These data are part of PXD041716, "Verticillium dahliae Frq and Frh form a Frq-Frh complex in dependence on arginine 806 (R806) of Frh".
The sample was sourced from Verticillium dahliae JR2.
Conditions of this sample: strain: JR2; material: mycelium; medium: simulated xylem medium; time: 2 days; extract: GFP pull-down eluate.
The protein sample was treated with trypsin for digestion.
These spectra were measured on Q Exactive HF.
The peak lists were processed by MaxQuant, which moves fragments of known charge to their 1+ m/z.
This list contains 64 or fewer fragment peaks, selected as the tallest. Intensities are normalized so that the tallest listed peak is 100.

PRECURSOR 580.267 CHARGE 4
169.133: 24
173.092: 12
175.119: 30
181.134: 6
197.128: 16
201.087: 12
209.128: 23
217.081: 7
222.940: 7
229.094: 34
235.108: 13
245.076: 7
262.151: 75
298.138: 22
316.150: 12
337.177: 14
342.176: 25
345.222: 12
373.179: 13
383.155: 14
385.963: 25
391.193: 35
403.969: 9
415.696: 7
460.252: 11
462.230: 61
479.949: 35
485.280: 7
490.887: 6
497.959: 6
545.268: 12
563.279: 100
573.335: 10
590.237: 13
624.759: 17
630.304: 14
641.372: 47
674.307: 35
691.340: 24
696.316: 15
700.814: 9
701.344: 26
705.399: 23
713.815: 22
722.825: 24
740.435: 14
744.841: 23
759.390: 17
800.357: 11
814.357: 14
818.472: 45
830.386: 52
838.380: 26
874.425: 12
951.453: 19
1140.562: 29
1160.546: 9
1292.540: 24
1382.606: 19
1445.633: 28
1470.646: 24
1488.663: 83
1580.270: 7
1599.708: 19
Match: KKDEEAEPVLTDSFQTAESR and a calcium ion in place of two protons (+37.947 Da), position not fixed by the fragments 90%
Matched peaks:
* 175.119 = y1
* 262.151 = y2
* 391.193 = y3
* 462.230 = y4
* 563.279 = y5
* 691.340 = y6
* 590.237 = y10^2+
* 1292.540 = y11
* 696.316 = y12^2+
* 1488.663 = y13
* 744.841 = y13^2+
* 630.304 = b5
* 701.344 = b6
* 830.386 = b7
* 415.696 = b7^2+
* 814.357 = b14^2+
* 373.179 = y3-H2O
* 545.268 = y5-H2O
* 674.307 = y6-NH3
* 1470.646 = y13-H2O
* 1599.708 = y14-H2O
* 800.357 = y14-H2O^2+
* 342.176 = b6-H2O^2+
* 169.133 = internal PV-CO
* 173.092 = internal TA
* 197.128 = internal PV
* 201.087 = internal EA
* 217.081 = internal ES
* 235.108 = internal SF
* 245.076 = internal DE
* 298.138 = internal AEP